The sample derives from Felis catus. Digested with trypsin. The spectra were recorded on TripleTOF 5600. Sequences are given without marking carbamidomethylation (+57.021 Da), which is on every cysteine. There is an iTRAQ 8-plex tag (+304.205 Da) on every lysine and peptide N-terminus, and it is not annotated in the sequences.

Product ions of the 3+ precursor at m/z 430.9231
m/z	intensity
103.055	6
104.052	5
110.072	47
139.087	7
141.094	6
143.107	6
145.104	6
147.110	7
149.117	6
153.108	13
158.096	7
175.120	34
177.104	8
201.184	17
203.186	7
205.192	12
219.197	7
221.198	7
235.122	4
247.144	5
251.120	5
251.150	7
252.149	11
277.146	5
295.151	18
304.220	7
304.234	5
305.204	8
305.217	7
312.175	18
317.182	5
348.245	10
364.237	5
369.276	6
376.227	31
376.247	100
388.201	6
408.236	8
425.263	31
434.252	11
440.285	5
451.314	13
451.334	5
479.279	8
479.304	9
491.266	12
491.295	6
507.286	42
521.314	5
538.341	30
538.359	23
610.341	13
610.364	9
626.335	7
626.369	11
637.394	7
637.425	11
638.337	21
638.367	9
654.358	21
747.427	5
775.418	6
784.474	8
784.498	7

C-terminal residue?
Arginine, i.e. R.

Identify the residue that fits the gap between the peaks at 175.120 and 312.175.
Spacing 137.055 -> histidine (H), residue mass 137.059.

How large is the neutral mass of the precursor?
The calculation (m/z − 1.00728) × 3 returns 1289.747 Da.

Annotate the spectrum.
mz,ion
175.120,y1 +R
312.175,y2 +H
425.263,y3 +L
538.341,y4 +L
637.425,y5 +V
784.474,y6 +F
376.247,b1 +A
507.286,b2 +M
654.358,b3 +F
295.151,y2-NH3
408.236,y3-NH3
521.314,y4-NH3
479.304,a2
626.369,a3
247.144,int(FV)
251.150,int(LH)
491.266,int(MFVL)
104.052,Imm-M
110.072,Imm-H

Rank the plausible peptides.
AMFVLLHR, very strong

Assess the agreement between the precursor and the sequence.
That is an error of -8.5 ppm, since the calculated m/z is 430.9268.

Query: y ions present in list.
y1, y2, y3, y4, y5 and y6.

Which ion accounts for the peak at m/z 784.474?
The ion observed at m/z 784.474 is y6. It represents the last 6 residues (FVLLHR), charge 1+.